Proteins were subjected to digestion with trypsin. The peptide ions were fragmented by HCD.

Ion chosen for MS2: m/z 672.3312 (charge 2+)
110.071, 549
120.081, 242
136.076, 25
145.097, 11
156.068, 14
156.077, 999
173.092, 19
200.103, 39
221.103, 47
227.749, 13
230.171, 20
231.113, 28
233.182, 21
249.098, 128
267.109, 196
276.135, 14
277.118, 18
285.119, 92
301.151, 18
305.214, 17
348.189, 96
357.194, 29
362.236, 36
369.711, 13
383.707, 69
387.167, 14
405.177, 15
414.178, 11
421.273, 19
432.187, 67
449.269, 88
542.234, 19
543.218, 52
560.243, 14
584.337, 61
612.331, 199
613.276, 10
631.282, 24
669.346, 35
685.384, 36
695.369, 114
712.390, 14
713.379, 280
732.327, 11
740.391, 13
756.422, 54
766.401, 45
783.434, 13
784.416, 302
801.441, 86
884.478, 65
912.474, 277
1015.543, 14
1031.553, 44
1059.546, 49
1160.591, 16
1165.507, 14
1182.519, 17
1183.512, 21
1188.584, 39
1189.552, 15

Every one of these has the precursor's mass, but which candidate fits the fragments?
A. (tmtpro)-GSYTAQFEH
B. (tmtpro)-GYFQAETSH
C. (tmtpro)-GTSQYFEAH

It's A: (tmtpro)-GSYTAQFEH. Ion matches (b and y): 14 for A, 3 for B and 3 for C.

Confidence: 0.99
Interpreted peaks:
m/z 110.071: immonium H
m/z 120.081: immonium F
m/z 136.076: immonium Y
m/z 145.097: internal TA-CO
m/z 156.077: y1
m/z 173.092: internal TA
m/z 200.103: internal AQ
m/z 267.109: y2-H2O
m/z 276.135: internal QF
m/z 277.118: internal FE
m/z 285.119: y2
m/z 301.151: internal TAQ
m/z 305.214: tag ion
m/z 362.236: b1
m/z 387.167: internal QFE-H2O
m/z 405.177: internal QFE
m/z 414.178: y3-H2O
m/z 421.273: a2
m/z 432.187: y3
m/z 449.269: b2
m/z 542.234: y4-H2O
m/z 543.218: y4-NH3
m/z 560.243: y4
m/z 584.337: a3
m/z 612.331: b3
m/z 613.276: y5-H2O
m/z 631.282: y5
m/z 685.384: a4
m/z 695.369: b4-H2O
m/z 713.379: b4
m/z 732.327: y6
m/z 756.422: a5
m/z 766.401: b5-H2O
m/z 784.416: b5
m/z 884.478: a6
m/z 912.474: b6
m/z 1031.553: a7
m/z 1059.546: b7
m/z 1160.591: a8
m/z 1188.584: b8